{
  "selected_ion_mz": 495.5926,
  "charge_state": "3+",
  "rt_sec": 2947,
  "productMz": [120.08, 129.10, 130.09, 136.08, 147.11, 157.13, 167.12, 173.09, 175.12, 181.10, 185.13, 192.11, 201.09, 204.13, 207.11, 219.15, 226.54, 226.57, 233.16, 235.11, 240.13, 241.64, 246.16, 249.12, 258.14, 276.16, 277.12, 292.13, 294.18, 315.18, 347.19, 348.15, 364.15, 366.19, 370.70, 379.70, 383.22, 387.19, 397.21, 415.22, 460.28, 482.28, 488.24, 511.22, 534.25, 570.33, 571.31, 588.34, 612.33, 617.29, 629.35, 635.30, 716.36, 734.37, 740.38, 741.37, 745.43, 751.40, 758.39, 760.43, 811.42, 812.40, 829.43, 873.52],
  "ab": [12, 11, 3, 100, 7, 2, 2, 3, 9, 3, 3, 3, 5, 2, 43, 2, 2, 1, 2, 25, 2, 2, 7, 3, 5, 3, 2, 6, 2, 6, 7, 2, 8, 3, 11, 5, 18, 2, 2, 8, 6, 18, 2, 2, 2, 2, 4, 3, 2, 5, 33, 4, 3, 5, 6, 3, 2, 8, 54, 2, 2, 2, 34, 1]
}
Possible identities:
1. KEEFTVYQIAEK	0.99
PTMs: none
Elemental formula: C68H105N15O22
Calculated mass: 1483.7559 Da
Matched intensity: 35%
Backbone bonds with an ion: 10 of 11
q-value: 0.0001
Organism: Fervidobacterium pennivorans
Neutral mass: 1483.756 Da
Matched peaks: 136.08 is immonium Y; 120.08 is immonium F; 129.10 is y(1)-H2O; 751.40 is y(6); 147.11 is y(1); 347.19 is y(3); 460.28 is y(4); 734.37 is b(6); 617.29 is b(5)-H2O; 258.14 is b(2); 571.31 is y(5)-NH3; 635.30 is b(5); 588.34 is y(5); 130.09 is y(1)-NH3; 716.36 is b(6)-H2O; 276.16 is y(2); 534.25 is b(4); 240.13 is b(2)-H2O; 387.19 is b(3); 570.33 is y(5)-H2O

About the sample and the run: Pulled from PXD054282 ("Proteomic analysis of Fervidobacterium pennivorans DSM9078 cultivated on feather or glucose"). The analysed material came from Fervidobacterium pennivorans DSM 9078. Experimental condition: strain: DSM 9078; genome: CP003260. Protease used: trypsin. Data acquired on Orbitrap Exploris 480.